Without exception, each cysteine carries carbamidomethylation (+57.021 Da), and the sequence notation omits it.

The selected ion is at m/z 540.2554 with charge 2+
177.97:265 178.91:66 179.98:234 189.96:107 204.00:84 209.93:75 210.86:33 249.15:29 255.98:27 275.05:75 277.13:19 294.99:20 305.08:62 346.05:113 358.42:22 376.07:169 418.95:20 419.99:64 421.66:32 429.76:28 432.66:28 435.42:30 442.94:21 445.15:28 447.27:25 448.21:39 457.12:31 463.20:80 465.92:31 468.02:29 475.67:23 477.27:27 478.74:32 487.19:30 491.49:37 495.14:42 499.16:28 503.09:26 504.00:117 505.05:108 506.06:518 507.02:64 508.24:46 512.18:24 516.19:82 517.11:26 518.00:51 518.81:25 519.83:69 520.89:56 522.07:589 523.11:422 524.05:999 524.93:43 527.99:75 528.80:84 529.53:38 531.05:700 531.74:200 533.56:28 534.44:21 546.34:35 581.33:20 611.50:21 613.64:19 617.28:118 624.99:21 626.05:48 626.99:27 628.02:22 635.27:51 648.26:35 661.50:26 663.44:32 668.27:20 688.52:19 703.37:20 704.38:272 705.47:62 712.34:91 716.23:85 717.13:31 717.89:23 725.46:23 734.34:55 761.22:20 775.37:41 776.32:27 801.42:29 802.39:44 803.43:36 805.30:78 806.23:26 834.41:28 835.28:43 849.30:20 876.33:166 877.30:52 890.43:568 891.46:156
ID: [Acetyl]-M[Oxidation]DASATVAAGK 99%
Mods: acetylation on the N-terminus and oxidation on M1 | Error: -0.2 ppm | Matched intensity: 37% | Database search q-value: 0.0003 | Observed mass: 1078.496 Da | Residues whose order the peaks leave open: G10-K11
Interpreted peaks: 531.05 precursor-H2O^2, 890.43 y10, 704.38 y8, 376.07 b3, 876.33 b9, 891.46 y10+i, 617.28 y7, 346.05 y4, 189.96 b1, 716.23 b7-H2O, 204.00 y2, 516.19 b5-H2O, 463.20 b4, 805.30 b8, 275.05 y3, 705.47 y8+i, 305.08 b2, 734.34 b7, 877.30 b9+i, 635.27 b6, 775.37 y9, 546.34 y6, 717.13 b7-H2O+i, 517.11 b5-H2O+i, 806.23 b8+i, 277.13 a2

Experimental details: Proteins were subjected to digestion with trypsin. Ion dissociation was performed by CID. Fragments were measured at unit resolution, so match them within 0.5 m/z.